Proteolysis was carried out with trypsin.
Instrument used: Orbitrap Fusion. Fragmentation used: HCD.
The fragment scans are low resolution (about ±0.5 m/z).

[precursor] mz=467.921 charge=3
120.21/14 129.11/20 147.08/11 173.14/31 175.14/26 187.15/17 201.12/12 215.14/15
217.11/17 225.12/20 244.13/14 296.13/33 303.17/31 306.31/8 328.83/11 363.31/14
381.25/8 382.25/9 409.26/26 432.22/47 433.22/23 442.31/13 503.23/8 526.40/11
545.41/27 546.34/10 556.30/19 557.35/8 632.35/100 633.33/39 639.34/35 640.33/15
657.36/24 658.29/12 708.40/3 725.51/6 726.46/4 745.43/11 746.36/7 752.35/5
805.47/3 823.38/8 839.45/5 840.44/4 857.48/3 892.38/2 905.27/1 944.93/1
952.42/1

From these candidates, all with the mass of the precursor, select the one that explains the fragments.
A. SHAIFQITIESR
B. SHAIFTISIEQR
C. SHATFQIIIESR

Answer: B
b and y ions matched in the spectrum: 7 for A, 14 for B and 5 for C.

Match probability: 99%
Interpreted peaks: 120.21 [imm F] | 175.14 [y1] | 217.11 [y3^2+] | 225.12 [b2] | 296.13 [b3] | 303.17 [y2] | 381.25 [a4] | 409.26 [b4] | 432.22 [y3] | 545.41 [y4] | 546.34 [y4 M+1] | 556.30 [b5] | 557.35 [b5 M+1] | 632.35 [y5] | 633.33 [y5 M+1] | 639.34 [b6-H2O] | 640.33 [b6-H2O M+1] | 657.36 [b6] | 658.29 [b6 M+1] | 745.43 [y6] | 746.36 [y6 M+1] | 752.35 [b7-H2O] | 839.45 [b8-H2O] | 857.48 [b8]